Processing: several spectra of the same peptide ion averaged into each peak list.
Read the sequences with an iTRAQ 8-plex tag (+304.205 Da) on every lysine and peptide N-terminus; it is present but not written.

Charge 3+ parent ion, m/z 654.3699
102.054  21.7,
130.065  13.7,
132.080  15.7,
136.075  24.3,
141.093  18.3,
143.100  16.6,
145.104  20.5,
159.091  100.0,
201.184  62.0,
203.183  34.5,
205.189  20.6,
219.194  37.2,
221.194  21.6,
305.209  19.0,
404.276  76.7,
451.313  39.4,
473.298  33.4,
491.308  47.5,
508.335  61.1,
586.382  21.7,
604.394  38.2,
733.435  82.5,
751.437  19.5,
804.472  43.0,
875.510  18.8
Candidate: VSIEAASTFGWGK
Estimated confidence: 99%
Runners-up: nothing close
PTMs: only the fixed ones
Formula: C76[13C]14H141N21[15N]2O25
Calculated mass: 1960.0879 Da
Bond coverage: 9 of 12
Protein match: Transketolase-1, chloroplastic (TKL-1, Q8RWV0)
Peak annotations: E immonium at 102.054; W immonium at 159.091; intact tag at 305.209; b1 at 404.276; y1 at 451.313; b2-H2O at 473.298; b2 at 491.308; y2 at 508.335; b3-H2O at 586.382; b3 at 604.394; b4 at 733.435; y4 at 751.437; b5 at 804.472; b6 at 875.510

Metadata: Species: Arabidopsis thaliana. MS/MS fragmentation: HCD.